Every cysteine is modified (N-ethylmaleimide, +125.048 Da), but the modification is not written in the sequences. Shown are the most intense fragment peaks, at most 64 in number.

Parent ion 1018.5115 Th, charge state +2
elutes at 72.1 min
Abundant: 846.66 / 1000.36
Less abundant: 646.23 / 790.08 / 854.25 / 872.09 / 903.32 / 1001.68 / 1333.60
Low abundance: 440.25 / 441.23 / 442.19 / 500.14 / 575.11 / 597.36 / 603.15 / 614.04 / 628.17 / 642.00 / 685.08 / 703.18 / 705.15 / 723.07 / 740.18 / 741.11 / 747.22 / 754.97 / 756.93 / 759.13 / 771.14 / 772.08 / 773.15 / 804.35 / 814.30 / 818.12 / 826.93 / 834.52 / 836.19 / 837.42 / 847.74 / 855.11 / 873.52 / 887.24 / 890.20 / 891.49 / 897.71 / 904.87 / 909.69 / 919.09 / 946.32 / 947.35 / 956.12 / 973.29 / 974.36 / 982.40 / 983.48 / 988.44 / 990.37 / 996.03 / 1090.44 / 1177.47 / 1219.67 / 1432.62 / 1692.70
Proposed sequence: TEIPYVNEAQSTDVTAAVK
Conf.: 99%
Mods: none | Elemental formula: C88H142N22O33 | Theoretical neutral mass: 2035.0110 Da | Explained intensity: 49% | Bond coverage: 8 of 18 | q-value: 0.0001 | Neutral mass: 2035.008 Da | Order taken from the database: T1-E2, V6-N7, A9-Q10, T12-K19
Fragment ions: 441.23 = b4 | 703.18 = y7 or b6 | 804.35 = y8 | 846.66 = y16^2 | 891.49 = y9 | 903.32 = y17^2 | 946.32 = b8 | 947.35 = b8+i | 1000.36 = b9-NH3 | 1090.44 = y11 | 1219.67 = y12 | 1333.60 = y13 or b12 | 1432.62 = y14 | 1692.70 = y16

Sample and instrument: The protein sample was treated with trypsin for digestion. MS instrument: Orbitrap Fusion Lumos | fragmentation: CID. Low-resolution MS/MS; allow 0.5 m/z on fragment masses.